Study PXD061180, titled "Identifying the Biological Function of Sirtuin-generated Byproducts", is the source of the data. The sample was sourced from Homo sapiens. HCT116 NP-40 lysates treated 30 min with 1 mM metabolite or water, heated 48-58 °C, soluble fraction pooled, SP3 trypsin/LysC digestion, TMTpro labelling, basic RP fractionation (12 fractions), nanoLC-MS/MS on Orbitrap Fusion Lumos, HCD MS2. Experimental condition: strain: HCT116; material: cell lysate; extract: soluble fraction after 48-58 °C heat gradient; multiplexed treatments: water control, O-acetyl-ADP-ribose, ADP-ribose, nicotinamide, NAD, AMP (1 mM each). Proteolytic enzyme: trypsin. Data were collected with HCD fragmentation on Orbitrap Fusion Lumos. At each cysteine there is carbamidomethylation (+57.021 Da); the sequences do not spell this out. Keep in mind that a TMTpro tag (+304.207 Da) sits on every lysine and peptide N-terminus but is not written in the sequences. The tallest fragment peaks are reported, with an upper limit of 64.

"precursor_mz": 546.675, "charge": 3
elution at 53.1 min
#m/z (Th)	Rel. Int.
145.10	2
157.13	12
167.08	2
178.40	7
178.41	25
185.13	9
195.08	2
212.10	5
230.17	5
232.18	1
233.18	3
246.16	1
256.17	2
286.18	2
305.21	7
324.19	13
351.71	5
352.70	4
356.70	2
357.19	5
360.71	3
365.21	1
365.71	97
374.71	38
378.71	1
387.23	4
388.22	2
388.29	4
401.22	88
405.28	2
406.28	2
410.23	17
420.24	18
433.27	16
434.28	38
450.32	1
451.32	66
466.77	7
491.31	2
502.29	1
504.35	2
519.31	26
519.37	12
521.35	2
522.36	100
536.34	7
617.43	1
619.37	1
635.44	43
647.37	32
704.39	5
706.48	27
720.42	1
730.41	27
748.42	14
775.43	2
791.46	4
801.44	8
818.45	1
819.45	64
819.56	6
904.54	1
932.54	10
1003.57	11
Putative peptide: DVQTALALAK
Estimated probability: 99%
Runners-up: none found
Formula: C61[13C]14H130N14[15N]4O21; Share of listed intensity explained: 53%; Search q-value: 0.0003; Species: Homo sapiens; Neutral mass: 1637.003 Da; Stretches of unproven order: none
Fragment matches: internal-AL-CO at 157.13 | internal-AL at 185.13 | internal-ALA at 256.17 | internal-TAL at 286.18 | tag ion at 305.21 | b1 at 420.24 | y1 at 451.32 | a2 at 491.31 | y2-H2O at 504.35 | b2 at 519.31 | y2 at 522.36 | y3-H2O at 617.43 | a3 at 619.37 | y3 at 635.44 | b3 at 647.37 | y4 at 706.48 | a4 at 720.42 | b4-H2O at 730.41 | b4 at 748.42 | a5 at 791.46 | b5-H2O at 801.44 | b5 at 819.45 | y5 at 819.56 | a6 at 904.54 | b6 at 932.54 | b7 at 1003.57